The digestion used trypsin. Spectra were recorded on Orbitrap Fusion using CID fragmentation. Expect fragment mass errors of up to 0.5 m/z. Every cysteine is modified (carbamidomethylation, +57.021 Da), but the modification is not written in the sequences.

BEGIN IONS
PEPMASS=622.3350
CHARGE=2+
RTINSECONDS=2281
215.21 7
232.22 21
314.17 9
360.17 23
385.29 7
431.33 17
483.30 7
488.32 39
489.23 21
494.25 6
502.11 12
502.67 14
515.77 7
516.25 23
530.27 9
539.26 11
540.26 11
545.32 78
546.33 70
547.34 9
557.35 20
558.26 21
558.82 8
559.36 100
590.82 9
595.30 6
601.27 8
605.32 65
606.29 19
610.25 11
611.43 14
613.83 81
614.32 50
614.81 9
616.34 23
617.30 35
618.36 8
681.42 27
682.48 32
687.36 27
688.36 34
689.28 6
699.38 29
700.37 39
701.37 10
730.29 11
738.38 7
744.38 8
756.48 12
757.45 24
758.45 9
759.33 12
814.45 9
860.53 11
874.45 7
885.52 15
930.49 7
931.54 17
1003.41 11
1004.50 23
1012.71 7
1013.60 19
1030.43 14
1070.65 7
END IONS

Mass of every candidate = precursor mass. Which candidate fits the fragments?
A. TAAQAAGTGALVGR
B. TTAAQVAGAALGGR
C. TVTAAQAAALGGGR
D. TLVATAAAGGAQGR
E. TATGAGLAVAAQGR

Final answer: D, TLVATAAAGGAQGR.

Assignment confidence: 0.99
Interpreted peaks: y2 (232.22), y3 (360.17), y4 (431.33), y5 (488.32), y6 (545.32), y7 (616.34), y8 (687.36), y9 (758.45), y11 (930.49), y12^2+ (515.77), b2 (215.21), b3 (314.17), b4 (385.29), b6 (557.35), b8 (699.38), b9 (756.48), b12 (1012.71), b6-H2O (539.26), b8-H2O (681.42), b9-H2O (738.38), precursor-H2O^2+ (613.83), precursor-NH3^2+ (614.32)